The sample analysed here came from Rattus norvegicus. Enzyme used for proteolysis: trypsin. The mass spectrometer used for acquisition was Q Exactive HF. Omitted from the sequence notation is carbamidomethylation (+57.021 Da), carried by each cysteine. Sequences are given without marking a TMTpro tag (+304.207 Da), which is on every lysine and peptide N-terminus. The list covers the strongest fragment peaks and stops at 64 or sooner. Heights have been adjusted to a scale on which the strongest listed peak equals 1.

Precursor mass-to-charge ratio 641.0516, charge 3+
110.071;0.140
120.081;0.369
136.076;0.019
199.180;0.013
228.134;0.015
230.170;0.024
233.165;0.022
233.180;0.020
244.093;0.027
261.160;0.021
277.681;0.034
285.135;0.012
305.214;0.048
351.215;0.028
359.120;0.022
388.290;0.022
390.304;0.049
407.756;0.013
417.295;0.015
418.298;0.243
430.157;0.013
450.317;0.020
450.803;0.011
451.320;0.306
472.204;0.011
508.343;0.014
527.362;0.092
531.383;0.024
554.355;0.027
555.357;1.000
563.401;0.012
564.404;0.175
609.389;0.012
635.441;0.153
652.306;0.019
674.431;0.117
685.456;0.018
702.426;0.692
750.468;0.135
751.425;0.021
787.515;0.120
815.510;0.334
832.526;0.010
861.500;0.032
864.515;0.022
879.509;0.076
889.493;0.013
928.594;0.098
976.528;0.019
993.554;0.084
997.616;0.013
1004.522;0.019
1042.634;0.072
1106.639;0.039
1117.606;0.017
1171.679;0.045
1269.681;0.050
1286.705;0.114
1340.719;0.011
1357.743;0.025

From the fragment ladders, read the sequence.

A neutral mass of 1920.133 Da follows from the precursor at m/z 641.0516 with charge 3+.

y ladder, starting at 19.018 for water plus a proton, read from the C-terminus:
y1 451.320: +432.302 = K(+304.21)
y2 564.404: +113.084 = L/I
y3 635.441: +71.037 = A
y4 750.468: +115.027 = D
y5 879.509: +129.041 = E
y6 993.554: +114.045 = N
y7 1106.639: +113.085 = L/I
Whole peptide (MH+) minus the last y ion: 814.50 = an unassigned stretch

b ions in order from the N-terminus, measured from a proton (1.007):
b1 418.298: +417.291 = L/I with the terminal +304.21
b2 555.357: +137.059 = H
b3 702.426: +147.069 = F
b4 815.510: +113.084 = L/I
b5 928.594: +113.084 = L/I
b6 1042.634: +114.040 = N
b7 1171.679: +129.045 = E
b8 1286.705: +115.026 = D
b9 1357.743: +71.038 = A
From the final b ion to the full peptide (MH+, water subtracted): 545.39 = a gap consistent with K(+304.21) + L/I

Peptide matched to the spectrum: IHFLLNEDALK, computed mass 1920.133 Da. The mass differences alone cannot distinguish L from I.

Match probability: 99%
Annotated peaks:
| m/z | ion |
|---|---|
| 110.071 | imm. H |
| 120.081 | imm. F |
| 228.134 | internal-LN |
| 233.165 | internal-FL-CO |
| 244.093 | internal-NE |
| 261.160 | internal-FL |
| 285.135 | internal-HF |
| 305.214 | tag ion |
| 359.120 | internal-NED |
| 390.304 | a1 |
| 418.298 | b1 |
| 430.157 | internal-NEDA |
| 451.320 | y1 |
| 472.204 | internal-LNED |
| 527.362 | a2 |
| 555.357 | b2 |
| 564.404 | y2 |
| 635.441 | y3 |
| 674.431 | a3 |
| 702.426 | b3 |
| 750.468 | y4 |
| 787.515 | a4 |
| 815.510 | b4 |
| 861.500 | y5-H2O |
| 879.509 | y5 |
| 928.594 | b5 |
| 976.528 | y6-NH3 |
| 993.554 | y6 |
| 1042.634 | b6 |
| 1106.639 | y7 |
| 1171.679 | b7 |
| 1269.681 | b8-NH3 |
| 1286.705 | b8 |
| 1340.719 | b9-NH3 |
| 1357.743 | b9 |